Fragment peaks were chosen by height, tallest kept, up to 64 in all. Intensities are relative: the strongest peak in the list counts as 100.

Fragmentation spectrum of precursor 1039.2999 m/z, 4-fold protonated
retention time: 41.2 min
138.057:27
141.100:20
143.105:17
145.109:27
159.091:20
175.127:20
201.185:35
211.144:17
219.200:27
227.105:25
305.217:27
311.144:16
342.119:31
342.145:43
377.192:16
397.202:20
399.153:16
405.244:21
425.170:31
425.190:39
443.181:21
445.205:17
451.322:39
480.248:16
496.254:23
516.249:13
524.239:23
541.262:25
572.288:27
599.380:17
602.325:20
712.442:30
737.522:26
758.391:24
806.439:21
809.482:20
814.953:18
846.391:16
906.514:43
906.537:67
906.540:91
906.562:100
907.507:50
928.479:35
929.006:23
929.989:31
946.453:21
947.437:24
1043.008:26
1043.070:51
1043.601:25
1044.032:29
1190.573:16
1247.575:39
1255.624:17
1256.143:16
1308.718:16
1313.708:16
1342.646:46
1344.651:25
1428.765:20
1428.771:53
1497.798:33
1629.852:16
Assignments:
y1 451.32
y3 712.44
y4 809.48
y4^2 405.24
y5 906.54
b1 737.52
b7 1313.71
b8 1428.77
b9^2 758.39
b10^2 814.95
b12^2 929.01
b14^2 1043.07
b3-NH3 906.54
b9-H2O 1497.80
b10-NH3^2 806.44
b18-NH3^2 1255.62
int PEDT 443.18
tag ion 305.22
Possible identities:
1. (itraq8)-K(itraq8)GEFAGDDSLLDLDPEDTVFYVGGVPPNFK(itraq8) (confidence 90%)
Modifications: an iTRAQ 8-plex tag on the N-terminus, an iTRAQ 8-plex tag on K1 and an iTRAQ 8-plex tag on K30
Calculated mass: 4153.1664 Da
Intensity explained: 31%
Bond coverage: 11 of 29
Species: Felis catus
Neutral mass: 4153.170 Da

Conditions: Species: Felis catus. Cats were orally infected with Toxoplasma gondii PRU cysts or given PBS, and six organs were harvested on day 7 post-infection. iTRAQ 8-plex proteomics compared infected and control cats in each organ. Digested with trypsin. Acquisition instrument: TripleTOF 5600.